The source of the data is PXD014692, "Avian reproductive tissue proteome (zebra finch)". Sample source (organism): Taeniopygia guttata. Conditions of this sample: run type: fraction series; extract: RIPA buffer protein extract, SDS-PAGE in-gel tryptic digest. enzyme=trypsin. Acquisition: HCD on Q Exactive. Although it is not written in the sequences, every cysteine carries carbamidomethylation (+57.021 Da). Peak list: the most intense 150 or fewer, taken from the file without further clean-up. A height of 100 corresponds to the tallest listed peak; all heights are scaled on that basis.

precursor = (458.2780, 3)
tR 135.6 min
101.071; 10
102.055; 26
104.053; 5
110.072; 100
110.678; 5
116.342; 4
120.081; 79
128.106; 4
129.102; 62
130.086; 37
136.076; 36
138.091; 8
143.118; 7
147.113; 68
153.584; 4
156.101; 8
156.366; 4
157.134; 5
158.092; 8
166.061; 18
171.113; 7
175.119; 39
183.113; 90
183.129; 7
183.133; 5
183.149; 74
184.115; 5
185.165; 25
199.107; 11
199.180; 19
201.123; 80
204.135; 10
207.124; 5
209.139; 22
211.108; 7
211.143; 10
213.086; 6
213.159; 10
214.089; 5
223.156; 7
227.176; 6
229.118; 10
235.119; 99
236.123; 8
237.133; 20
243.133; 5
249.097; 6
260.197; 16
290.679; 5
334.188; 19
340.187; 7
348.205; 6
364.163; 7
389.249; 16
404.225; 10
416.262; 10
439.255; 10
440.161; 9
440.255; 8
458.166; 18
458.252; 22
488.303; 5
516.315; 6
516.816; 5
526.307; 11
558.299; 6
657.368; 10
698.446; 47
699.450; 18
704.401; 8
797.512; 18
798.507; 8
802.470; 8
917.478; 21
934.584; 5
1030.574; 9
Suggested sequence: EVLPHVPLEVIK - 0.99
Molecular formula: C65H109N15O17 | Calculated monoisotopic mass: 1371.8126 Da | Precursor error: -0.3 ppm | Intensity explained: 39% | Protein's organism: Taeniopygia guttata
Fragment annotation:
y1: 147.11
y2: 260.20
y4: 488.30
y6: 698.45
y7: 797.51
y9++: 516.32
b2: 229.12
b4: 439.26
y1-H2O: 129.10
y1-NH3: 130.09
b2-H2O: 211.11
b5-H2O: 558.30
b6-H2O: 657.37
a1: 102.06
a2: 201.12
internal PHV: 334.19
internal PLE: 340.19
internal LPH: 348.21
imm. H: 110.07
y9++ isotope: 516.82
y6 isotope: 699.45